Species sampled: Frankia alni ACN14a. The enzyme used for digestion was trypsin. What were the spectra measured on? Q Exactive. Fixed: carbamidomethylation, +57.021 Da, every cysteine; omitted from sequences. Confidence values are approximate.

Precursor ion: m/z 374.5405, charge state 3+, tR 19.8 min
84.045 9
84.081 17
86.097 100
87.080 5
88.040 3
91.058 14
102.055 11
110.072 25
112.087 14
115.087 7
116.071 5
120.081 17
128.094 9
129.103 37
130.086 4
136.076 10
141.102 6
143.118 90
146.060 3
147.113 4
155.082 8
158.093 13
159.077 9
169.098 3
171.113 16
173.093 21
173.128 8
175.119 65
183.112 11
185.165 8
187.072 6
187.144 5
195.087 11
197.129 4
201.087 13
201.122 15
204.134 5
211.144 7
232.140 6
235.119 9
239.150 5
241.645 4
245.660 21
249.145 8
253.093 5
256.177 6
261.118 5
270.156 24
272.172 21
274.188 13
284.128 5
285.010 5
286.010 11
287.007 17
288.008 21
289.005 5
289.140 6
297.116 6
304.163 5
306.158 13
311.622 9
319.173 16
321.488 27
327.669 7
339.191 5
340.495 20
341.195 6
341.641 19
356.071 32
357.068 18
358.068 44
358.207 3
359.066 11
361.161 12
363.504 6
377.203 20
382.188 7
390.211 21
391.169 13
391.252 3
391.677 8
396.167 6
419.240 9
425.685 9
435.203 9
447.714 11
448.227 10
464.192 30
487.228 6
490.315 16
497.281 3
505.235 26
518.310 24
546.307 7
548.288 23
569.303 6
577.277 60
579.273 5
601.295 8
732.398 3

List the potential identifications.
1. VRYVVDASGR - very strong, 99%

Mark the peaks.
175.119 y1 | 505.235 y5 | 518.310 b4 | 390.211 y4 | 120.081 b2-NH3^2 | 319.173 y3 | 490.315 a4 | 201.122 b3-H2O^2 | 112.087 immonium R-NH3 | 158.093 y1-NH3 | 136.076 immonium Y | 419.240 b3 | 487.228 y5-H2O | 256.177 b2 | 232.140 y2 | 239.150 b2-NH3 | 391.252 a3 | 732.398 b6 | 88.040 immonium D

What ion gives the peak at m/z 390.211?
The ion at m/z 390.211 is y4, corresponding to the last 4 residues (ASGR), charge 1+.

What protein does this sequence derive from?
Halogenase (FRAAL0926, Q0RS73), residues 171 to 180.